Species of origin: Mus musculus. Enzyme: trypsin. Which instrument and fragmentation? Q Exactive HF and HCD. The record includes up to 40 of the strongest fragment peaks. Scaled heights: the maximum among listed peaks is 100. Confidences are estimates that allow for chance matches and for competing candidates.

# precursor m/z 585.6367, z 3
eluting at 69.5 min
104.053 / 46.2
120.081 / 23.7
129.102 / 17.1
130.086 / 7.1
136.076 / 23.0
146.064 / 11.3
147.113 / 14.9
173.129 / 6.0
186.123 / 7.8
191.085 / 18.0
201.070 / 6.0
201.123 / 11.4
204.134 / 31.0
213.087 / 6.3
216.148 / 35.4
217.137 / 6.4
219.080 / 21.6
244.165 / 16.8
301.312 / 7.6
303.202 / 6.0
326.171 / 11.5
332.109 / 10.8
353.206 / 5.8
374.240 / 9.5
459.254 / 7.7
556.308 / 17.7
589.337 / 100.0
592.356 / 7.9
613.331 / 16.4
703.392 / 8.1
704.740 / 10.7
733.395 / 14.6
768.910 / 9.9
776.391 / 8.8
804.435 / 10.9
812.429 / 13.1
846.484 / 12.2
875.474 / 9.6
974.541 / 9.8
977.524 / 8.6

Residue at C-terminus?
Lysine, K.

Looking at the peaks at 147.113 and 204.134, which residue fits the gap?
For a gap of 57.021, the match is glycine (G), with residue mass 57.021.

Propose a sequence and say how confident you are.
MSMIDPPRAAVPDAVGK (secure)

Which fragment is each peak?
147.11 -> y1 +K; 204.13 -> y2 +G; 303.20 -> y3 +V; 374.24 -> y4 +A; 589.34 -> y12^2+; 703.39 -> y14^2+ +ID; 768.91 -> y15^2+ +M; 812.43 -> y16^2+ +S; 219.08 -> b2 +MS; 776.39 -> b15^2+; 129.10 -> y1-18; 130.09 -> y1-17; 186.12 -> y2-18; 201.07 -> b2-18; 332.11 -> b3-18; 191.09 -> a2; 213.09 -> DP internal; 326.17 -> IDP internal; 592.36 -> PPRAAV internal; 104.05 -> imm M

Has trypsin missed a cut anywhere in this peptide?
Missed cleavages: 1; C-terminal to R8.